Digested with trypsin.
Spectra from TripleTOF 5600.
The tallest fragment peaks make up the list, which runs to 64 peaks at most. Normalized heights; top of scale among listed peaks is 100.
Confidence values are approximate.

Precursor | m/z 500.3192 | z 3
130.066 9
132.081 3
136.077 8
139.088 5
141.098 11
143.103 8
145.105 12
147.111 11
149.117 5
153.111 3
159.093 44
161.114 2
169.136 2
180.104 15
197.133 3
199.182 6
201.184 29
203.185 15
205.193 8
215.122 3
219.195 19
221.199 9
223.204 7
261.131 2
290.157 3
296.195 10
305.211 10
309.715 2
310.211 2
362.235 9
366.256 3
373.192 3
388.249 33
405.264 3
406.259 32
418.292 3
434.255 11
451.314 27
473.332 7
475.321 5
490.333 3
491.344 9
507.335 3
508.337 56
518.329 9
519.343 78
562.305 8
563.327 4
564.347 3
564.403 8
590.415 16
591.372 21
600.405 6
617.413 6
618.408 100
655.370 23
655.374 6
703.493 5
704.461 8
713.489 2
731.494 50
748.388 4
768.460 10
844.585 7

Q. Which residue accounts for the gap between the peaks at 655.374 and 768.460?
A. A gap of 113.086 fits leucine or isoleucine (L/I), residue mass 113.084.

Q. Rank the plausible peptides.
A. (+304.21)-TLVLLM(+15.99)GK(+304.21)
Confidence: firm

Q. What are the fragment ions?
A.
- 305.211: tag ion
- 406.259: b1
- 451.314: y1
- 491.344: a2
- 508.337: y2
- 519.343: b2
- 590.415: a3
- 591.372: y3-CH4SO
- 600.405: b3-H2O
- 618.408: b3
- 655.374: y3
- 704.461: y4-CH4SO
- 713.489: b4-H2O
- 731.494: b4
- 768.460: y4
- 844.585: b5

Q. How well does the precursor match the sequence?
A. The calculated m/z is 500.3211, so the error is -3.7 ppm.